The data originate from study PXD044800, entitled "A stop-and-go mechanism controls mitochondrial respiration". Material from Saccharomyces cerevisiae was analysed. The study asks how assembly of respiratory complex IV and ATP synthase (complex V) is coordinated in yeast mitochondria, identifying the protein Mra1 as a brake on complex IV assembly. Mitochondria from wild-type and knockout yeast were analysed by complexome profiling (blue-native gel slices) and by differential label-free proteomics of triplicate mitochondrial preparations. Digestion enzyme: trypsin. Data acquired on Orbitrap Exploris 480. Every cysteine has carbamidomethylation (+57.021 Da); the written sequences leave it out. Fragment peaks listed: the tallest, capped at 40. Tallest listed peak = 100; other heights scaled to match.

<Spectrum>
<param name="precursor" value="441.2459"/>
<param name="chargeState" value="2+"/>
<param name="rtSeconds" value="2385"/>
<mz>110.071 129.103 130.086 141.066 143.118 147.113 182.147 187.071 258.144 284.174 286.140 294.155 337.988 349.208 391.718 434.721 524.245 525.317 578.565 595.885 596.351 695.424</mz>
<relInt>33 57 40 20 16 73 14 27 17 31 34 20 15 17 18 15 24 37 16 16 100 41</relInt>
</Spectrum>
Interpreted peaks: 110.071: imm(H), 129.103: y1-H2O, 130.086: y1-NH3, 147.113: y1, 187.071: b2, 258.144: a3, 284.174: y2, 286.140: b3, 525.317: y5, 596.351: y6, 695.424: y7
Ranked matches:
#1 ADVAAGLHK - confident
Mods: none
Formula: C38H64N12O12
Explained intensity: 72%
Cleavages seen: 5 of 8
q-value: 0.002
Protein: Small ribosomal subunit protein uS5m (MRPS5, P33759)
Residues the ladder does not order: A1-D2, A5-L7